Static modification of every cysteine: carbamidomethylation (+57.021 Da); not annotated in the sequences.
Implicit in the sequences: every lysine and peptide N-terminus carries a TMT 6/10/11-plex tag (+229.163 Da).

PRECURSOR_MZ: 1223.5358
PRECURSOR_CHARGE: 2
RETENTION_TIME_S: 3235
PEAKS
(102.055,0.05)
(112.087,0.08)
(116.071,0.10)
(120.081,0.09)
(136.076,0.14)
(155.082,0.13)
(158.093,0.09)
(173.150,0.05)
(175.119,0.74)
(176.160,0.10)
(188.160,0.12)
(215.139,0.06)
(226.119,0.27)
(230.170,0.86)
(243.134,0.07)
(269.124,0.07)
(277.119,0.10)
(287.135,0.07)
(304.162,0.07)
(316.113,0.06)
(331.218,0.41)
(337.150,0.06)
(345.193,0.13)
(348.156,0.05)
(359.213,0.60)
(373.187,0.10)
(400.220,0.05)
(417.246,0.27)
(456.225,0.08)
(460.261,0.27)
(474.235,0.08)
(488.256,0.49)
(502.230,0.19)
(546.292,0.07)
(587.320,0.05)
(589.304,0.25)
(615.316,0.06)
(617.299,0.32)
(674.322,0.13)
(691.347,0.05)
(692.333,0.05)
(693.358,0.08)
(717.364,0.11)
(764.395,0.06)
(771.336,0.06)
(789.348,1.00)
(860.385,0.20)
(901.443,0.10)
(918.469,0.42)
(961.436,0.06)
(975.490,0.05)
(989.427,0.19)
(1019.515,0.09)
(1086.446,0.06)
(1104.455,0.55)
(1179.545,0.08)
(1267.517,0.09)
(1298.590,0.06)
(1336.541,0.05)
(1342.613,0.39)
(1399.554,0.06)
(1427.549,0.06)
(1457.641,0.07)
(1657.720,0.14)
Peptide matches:
* EEEGDAEDYCTPGAFELER - 0.99
Molecular formula: C100[13C]4H153N24[15N]O41S; Calculated mass: 2445.0481 Da; Cleavages seen: 17 of 18; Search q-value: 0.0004; From protein: Dual specificity phosphatase 29 (Dusp29, Q8BK84); Species: Mus musculus; Residues the ladder does not order: P12-G13
Annotation:
175.119 → y1
304.162 → y2
417.246 → y3
546.292 → y4
693.358 → y5
764.395 → y6
918.469 → y8
1019.515 → y9
1179.545 → y10
1342.613 → y11
1457.641 → y12
1657.720 → y14
359.213 → b1
488.256 → b2
617.299 → b3
674.322 → b4
789.348 → b5
860.385 → b6
989.427 → b7
1104.455 → b8
1267.517 → b9
1427.549 → b10
158.093 → y1-NH3
287.135 → y2-NH3
400.220 → y3-NH3
901.443 → y8-NH3
771.336 → b5-H2O
1086.446 → b8-H2O
331.218 → a1
460.261 → a2
589.304 → a3
961.436 → a7
1399.554 → a10
155.082 → internal-PG
215.139 → internal-EL-CO
226.119 → internal-PGA
243.134 → internal-EL
277.119 → internal-FE
316.113 → internal-EEG
348.156 → internal-AFE
373.187 → internal-PGAF
502.230 → internal-PGAFE
615.316 → internal-PGAFEL
102.055 → imm E
112.087 → imm R-NH3
120.081 → imm F
136.076 → imm Y
230.170 → intact tag

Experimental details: Organism(s): Mus musculus. Sample details: material: skeletal muscle. Proteolysis: trypsin. The instrument was Q Exactive HF.